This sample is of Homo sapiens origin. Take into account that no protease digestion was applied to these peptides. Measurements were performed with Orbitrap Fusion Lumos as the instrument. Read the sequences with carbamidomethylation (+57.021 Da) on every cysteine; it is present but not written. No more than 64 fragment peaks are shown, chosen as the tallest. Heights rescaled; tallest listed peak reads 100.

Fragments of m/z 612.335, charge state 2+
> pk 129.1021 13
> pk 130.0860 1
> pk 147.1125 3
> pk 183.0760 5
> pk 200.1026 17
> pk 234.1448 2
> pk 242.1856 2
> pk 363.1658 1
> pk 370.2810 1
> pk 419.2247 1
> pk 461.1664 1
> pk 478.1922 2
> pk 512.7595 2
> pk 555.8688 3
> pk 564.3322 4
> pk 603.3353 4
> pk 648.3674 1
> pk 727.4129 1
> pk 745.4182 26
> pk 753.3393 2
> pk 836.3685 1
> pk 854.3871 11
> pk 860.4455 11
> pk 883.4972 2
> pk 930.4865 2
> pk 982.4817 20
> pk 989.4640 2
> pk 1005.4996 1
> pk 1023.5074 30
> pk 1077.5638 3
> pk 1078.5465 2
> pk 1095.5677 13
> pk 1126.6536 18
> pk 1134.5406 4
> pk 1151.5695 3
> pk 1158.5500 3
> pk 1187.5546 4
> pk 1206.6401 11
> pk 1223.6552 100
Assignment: KLKTEENSFK
Confidence: 0.99
PTMs: none
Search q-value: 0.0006
Protein: Kinetochore protein Nuf2 (NUF2, Q9BZD4)
Protein positions: 333-342
Neutral mass: 1222.655 Da
Fragment ions: precursor (1223.6552), y8 (982.4817), y1-H2O (129.1021), y9 (1095.5677), y7 (854.3871), y1 (147.1125), b9 (1077.5638), y9-NH3 (1078.5465), b2 (242.1856), y6 (753.3393), b8 (930.4865), y1-NH3 (130.0860), b3 (370.2810), y7-H2O (836.3685)
Likely also present: AQYDPTKNASK, 2+, precursor 611.81. Ions: b2 (200.1026), y2 (234.1448), b3 (363.1658), y4 (419.2247), b4 (478.1922), y6 (648.3674), y7 (745.4182), y8 (860.4455), b9 (989.4640), y9 (1023.5074), y10 (1151.5695)